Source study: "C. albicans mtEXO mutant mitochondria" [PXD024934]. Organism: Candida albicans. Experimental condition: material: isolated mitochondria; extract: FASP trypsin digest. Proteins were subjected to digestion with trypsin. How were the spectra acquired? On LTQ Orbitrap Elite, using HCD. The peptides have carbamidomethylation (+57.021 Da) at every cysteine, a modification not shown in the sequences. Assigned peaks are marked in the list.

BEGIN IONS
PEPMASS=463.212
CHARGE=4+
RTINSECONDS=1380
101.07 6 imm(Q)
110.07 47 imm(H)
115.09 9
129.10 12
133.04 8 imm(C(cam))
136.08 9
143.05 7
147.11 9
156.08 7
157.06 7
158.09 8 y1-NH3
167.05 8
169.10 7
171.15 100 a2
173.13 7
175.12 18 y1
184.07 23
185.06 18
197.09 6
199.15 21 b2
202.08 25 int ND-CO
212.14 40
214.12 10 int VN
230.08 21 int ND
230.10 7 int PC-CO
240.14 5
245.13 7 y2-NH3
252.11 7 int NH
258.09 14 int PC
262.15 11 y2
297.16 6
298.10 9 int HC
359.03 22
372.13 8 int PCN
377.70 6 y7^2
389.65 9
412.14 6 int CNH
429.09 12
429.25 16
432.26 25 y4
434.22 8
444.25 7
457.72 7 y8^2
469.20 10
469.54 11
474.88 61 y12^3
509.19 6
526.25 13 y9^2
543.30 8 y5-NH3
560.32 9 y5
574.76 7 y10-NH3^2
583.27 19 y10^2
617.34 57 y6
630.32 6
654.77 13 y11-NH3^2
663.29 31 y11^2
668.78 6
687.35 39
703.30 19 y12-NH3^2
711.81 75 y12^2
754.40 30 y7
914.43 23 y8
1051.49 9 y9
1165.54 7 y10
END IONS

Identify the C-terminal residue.
That is arginine (R).

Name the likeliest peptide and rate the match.
VVNDPCNHCHGQGISR
Conf.: 0.99